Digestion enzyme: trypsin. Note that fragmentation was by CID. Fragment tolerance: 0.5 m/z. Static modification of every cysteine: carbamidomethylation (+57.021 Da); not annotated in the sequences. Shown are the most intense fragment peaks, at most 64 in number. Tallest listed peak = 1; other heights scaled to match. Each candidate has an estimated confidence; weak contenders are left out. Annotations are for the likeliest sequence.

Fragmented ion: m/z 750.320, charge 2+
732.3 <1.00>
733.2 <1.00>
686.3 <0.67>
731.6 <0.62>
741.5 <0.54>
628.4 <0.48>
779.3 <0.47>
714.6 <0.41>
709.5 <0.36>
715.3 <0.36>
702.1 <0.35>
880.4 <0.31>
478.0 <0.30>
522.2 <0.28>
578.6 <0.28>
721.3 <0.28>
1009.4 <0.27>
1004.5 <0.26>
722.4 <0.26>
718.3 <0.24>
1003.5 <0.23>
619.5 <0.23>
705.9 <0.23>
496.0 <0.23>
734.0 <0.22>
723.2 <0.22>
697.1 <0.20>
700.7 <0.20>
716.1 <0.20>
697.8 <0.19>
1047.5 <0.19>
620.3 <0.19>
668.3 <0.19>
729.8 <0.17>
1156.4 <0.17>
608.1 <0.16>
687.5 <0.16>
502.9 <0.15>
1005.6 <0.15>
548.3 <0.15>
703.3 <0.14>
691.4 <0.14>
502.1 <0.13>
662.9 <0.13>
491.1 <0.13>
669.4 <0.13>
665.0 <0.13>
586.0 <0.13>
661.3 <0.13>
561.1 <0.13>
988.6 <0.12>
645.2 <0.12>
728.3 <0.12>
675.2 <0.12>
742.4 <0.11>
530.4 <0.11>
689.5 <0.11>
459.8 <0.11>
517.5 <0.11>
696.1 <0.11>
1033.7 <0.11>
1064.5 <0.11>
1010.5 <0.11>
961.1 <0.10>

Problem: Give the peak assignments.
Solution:
779.3 y9
880.4 y10 +T
1009.4 y11 +E
1156.4 y12 +M[Oxidation]
628.4 y13++ +V
491.1 b4
620.3 b5 +E
721.3 b6 +T
741.5 precursor-H2O++
1010.5 y11 13C

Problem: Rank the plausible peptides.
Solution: DEVM[Oxidation]ETGGGGDFAAK (99%)

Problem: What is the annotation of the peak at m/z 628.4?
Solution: At m/z 628.4: y13++, corresponding to the last 13 residues (VMETGGGGDFAAK), charge 2+.

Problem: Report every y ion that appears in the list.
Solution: y9, y10, y11, y12 and y13.